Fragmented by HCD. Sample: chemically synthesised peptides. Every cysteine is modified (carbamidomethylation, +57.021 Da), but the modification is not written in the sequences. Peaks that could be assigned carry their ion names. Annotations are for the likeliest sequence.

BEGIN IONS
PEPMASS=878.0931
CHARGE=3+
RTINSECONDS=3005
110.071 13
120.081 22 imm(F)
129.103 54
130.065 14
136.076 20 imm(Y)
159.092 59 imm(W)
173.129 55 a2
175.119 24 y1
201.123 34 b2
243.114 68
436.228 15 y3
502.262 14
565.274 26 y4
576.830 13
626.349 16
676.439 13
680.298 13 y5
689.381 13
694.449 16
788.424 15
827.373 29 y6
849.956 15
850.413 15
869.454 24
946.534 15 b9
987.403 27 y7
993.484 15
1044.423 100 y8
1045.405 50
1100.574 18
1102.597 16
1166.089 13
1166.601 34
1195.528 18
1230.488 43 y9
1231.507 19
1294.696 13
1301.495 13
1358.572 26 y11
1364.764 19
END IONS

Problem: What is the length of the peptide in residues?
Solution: Residues: 23.

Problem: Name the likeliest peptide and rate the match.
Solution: SIGNIYKGLVQTGAWGCFDEFNR
Confidence in the match: 99%

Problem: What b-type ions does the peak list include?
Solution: b2 and b9.

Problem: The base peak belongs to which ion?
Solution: mz=1044.423; ion=y8; description=the last 8 residues (GCFDEFNR), charge 1+

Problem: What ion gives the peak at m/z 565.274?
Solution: m/z 565.274: y4, the last 4 residues (EFNR), charge 1+.

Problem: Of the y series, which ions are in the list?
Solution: y1, y3, y4, y5, y6, y7, y8, y9 and y11.